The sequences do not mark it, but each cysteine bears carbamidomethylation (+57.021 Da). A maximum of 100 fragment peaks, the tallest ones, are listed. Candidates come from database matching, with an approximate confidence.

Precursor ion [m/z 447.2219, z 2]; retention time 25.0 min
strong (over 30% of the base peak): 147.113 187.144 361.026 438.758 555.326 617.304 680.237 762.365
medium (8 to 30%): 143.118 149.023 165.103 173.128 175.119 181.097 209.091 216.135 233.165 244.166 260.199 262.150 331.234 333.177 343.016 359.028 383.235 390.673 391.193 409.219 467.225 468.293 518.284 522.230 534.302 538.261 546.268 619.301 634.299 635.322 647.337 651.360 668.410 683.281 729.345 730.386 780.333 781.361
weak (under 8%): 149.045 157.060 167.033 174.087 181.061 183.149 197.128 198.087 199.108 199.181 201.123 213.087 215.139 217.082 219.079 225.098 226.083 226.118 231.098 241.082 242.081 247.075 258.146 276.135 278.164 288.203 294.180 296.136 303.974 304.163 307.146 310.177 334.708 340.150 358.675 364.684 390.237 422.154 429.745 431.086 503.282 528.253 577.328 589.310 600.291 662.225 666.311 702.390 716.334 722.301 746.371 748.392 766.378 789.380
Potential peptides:
  NSDYAVPK (confidence 90%)
PTMs: none
Chemical formula: C39H60N10O14
Monoisotopic mass: 892.4290 Da
Mass error: +0.2 ppm
Bonds covered: 3 of 7
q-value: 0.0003
Observed mass: 892.429 Da
Order not fixed by the main ion series: N1-D3, Y4-V6
Fragment matches: 147.11: y1 +K, 244.17: y2 +P, 577.33: y5 +YAV, 762.37: y7-NH3, 174.09: a2

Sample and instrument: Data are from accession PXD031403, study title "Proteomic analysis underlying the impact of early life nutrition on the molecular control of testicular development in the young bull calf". Source species: Bos taurus. Proteolysis: trypsin. Acquisition details: instrument Q Exactive, fragmentation HCD.